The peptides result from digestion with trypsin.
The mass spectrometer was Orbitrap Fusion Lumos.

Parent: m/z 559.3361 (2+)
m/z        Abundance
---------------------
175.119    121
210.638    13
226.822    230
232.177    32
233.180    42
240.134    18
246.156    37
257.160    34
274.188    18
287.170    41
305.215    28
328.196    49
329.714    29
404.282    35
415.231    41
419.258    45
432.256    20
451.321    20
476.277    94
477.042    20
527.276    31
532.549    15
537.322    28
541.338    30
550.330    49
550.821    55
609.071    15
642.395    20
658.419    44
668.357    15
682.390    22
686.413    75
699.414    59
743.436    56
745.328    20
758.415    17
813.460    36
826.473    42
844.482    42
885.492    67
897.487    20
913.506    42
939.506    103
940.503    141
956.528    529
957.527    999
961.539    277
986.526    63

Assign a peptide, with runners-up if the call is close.
(tmtpro)-NGPIGTVR [0.99]

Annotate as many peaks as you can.
y1: 175.119
y2: 274.188
y4: 432.256
y6: 642.395
y7: 699.414
b1: 419.258
b2: 476.277
b4: 686.413
b5: 743.436
b6: 844.482
y2-NH3: 257.160
y4-NH3: 415.231
y7-NH3: 682.390
b6-H2O: 826.473
a4: 658.419
precursor-H2O 2+: 550.330
precursor-NH3 2+: 550.821
cleaved tag: 305.215

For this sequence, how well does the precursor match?
The m/z calculates to 559.3361, so the error is 0.0 ppm.